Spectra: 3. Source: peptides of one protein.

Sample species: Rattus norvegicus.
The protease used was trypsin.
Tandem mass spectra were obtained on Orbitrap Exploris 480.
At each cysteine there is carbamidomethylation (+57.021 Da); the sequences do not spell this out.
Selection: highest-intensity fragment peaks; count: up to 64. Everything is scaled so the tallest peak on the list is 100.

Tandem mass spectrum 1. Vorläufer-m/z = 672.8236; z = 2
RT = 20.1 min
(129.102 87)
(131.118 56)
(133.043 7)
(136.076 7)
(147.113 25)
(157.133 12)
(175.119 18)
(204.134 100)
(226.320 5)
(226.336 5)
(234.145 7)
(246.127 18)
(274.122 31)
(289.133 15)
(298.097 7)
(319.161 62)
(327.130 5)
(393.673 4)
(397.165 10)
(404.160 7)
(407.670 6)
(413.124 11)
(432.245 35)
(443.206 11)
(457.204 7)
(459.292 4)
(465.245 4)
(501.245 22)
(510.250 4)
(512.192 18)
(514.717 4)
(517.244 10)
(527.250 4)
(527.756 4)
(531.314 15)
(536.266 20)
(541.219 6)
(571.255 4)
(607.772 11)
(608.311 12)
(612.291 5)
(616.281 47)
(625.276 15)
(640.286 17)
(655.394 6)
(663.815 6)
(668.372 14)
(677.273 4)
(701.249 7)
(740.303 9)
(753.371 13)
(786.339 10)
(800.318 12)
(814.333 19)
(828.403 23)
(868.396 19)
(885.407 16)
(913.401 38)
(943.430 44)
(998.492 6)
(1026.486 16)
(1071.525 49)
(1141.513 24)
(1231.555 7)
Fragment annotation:
129.102: y1-H2O
133.043: C(cam) immonium
147.113: y1
204.134: y2
246.127: a2
274.122: b2
289.133: internal CK
298.097: internal CH
319.161: y3
397.165: internal CHV
404.160: internal CKD
407.670: b6^2
413.124: internal DCH
432.245: y4
457.204: b7^2
465.245: internal HVID
510.250: internal CHVI
512.192: internal DCHV
517.244: b4
527.756: y9-NH3^2
531.314: y5
536.266: y9^2
541.219: internal KDCH
571.255: b9^2
607.772: y10-NH3^2
616.281: y10^2
663.815: p-H2O^2
668.372: y6
677.273: b5
786.339: a6
814.333: b6
828.403: y7
885.407: a7
913.401: b7
943.430: y8
998.492: a8
1026.486: b8
1071.525: y9
1141.513: b9
1231.555: y10
Candidate: LCKDCHVIDGK, 0.99

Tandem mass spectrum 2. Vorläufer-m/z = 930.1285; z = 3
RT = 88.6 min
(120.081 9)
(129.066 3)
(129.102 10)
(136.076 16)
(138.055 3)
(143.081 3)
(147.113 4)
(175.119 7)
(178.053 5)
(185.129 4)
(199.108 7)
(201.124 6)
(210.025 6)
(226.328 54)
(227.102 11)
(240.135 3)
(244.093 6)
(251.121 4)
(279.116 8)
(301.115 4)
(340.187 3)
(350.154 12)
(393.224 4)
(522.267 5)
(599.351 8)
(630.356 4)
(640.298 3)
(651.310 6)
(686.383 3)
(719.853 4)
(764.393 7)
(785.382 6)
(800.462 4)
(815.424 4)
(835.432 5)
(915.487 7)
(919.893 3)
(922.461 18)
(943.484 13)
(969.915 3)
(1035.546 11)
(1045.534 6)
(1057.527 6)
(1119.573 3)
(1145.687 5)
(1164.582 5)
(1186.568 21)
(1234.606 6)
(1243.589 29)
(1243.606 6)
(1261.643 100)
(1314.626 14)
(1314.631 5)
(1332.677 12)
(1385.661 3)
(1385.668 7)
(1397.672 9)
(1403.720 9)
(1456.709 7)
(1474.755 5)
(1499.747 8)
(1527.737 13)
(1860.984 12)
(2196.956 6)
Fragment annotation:
120.081: F immonium
129.066: internal GA
143.081: internal AA
175.119: y1
185.129: internal AL
199.108: internal PE-CO
201.124: internal LS
227.102: internal PE
240.135: internal AAP
244.093: internal NE
301.115: internal NEG
340.187: internal PEL
393.224: y3
522.267: y4
599.351: b5
651.310: y5
686.383: b6
719.853: b15-H2O^2
764.393: y6
815.424: b7
835.432: y7
922.461: y8
943.484: b9
1035.546: y9
1057.527: b10
1164.582: y10
1186.568: b11
1243.589: b12
1261.643: y11
1314.631: b13
1332.677: y12
1385.668: b14
1403.720: y13
1456.709: b15
1474.755: y14
1499.747: a16
1527.737: b16
Candidate: RLSLESEGANEGAAAAPELSALEEAFR, 0.99
Probable second peptide in the scan: MFAIYDGFDGLANGQIK, 2+, precursor 930.46. Ions: y1 147.113, b2 279.116, b3 350.154, y6 630.356, y8 800.462, y9 915.487, y11 1119.573, y12 1234.606, y13 1397.672

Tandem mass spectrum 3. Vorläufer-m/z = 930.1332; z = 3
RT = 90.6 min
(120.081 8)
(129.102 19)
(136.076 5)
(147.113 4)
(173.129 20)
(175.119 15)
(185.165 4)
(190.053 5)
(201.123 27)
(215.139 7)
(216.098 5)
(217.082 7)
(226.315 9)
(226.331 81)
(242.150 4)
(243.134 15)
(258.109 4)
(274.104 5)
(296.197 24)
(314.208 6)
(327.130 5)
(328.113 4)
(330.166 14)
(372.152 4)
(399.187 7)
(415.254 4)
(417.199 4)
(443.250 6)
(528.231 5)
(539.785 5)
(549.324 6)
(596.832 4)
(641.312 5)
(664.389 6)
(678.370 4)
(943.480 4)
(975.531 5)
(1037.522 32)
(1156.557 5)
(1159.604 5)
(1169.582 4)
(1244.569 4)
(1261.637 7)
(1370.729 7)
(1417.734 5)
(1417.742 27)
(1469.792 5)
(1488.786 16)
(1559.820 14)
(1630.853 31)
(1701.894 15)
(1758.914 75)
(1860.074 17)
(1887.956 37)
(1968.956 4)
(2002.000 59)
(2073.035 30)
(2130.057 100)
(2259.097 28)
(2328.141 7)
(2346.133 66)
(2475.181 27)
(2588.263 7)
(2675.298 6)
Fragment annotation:
120.081: F immonium
173.129: a2
175.119: y1
201.123: b2
215.139: internal LE-CO
217.082: internal ES
243.134: internal LE
258.109: internal EGA
274.104: internal SEG
296.197: b3-H2O
314.208: b3
330.166: internal SLE
372.152: internal EGAN
415.254: a4
417.199: internal SLES
443.250: b4
539.785: y9^2
549.324: y4
641.312: b6-H2O
678.370: y5
1417.742: y12
1488.786: y13
1559.820: y14
1630.853: y15
1701.894: y16
1758.914: y17
1887.956: y18
2002.000: y19
2073.035: y20
2130.057: y21
2259.097: y22
2328.141: y23-H2O
2346.133: y23
2475.181: y24
2588.263: y25
2675.298: y26
Candidate: LSLESEGANEGAAAAPELSALEEAFRR, 0.99

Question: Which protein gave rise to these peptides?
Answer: Tubulin polymerization-promoting protein (Tppp, D3ZQL7).

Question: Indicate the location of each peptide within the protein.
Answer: RLSLESEGANEGAAAAPELSALEEAFR (29-55), LSLESEGANEGAAAAPELSALEEAFRR (30-56), LCKDCHVIDGK (78-88).

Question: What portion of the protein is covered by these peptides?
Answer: The coverage comes to 39 of 218 residues, or 18%.